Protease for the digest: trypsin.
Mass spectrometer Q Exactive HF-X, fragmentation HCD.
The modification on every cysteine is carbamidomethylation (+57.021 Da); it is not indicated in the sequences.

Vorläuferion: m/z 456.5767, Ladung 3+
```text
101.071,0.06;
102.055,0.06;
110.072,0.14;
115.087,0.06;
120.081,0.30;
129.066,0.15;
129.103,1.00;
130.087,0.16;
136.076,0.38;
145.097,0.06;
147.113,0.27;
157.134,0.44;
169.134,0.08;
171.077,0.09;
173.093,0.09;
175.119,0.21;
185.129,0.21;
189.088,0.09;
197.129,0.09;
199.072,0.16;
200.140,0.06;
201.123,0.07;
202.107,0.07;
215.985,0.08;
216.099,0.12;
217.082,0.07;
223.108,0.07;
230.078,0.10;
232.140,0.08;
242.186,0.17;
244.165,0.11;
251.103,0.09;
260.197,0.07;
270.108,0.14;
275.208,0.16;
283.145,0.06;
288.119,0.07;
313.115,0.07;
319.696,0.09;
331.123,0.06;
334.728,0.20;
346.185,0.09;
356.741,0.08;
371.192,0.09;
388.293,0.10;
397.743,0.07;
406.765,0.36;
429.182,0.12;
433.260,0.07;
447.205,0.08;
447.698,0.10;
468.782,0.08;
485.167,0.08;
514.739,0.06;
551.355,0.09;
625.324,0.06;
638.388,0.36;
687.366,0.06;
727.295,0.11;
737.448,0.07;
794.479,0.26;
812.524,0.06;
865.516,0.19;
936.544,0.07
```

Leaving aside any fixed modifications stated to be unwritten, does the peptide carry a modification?
No modification to report.

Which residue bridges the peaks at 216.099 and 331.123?
The interval measures 115.024 and matches aspartate (D), residue mass 115.027.

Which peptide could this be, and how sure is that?
TNDTAAGVSYLKK
ID confidence: high

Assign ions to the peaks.
129.10: y1-H2O
136.08: Y immonium
638.39: y5
147.11: y1
794.48: y7
865.52: y8
130.09: y1-NH3
275.21: y2
199.07: b2-NH3
270.11: int. DTA-H2O
216.10: b2
388.29: y3
319.70: y5++
551.36: y4
468.78: y9++
433.26: y8++
288.12: int. DTA
737.45: y6
936.54: y9
313.12: b3-H2O
397.74: y7++
331.12: b3
625.32: y12-NH3++

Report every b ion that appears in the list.
b2 and b3.

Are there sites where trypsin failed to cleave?
The enzyme failed to cut after K12, giving a count of 1.

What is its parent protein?
Similar to Uncharacterized protein conserved in bacteria with a cystatin-like fold (Esi_0027_0139, D7FUG3), residues 59 to 71.

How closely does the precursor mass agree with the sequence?
The calculated m/z is 456.5770, so the error is -0.7 ppm.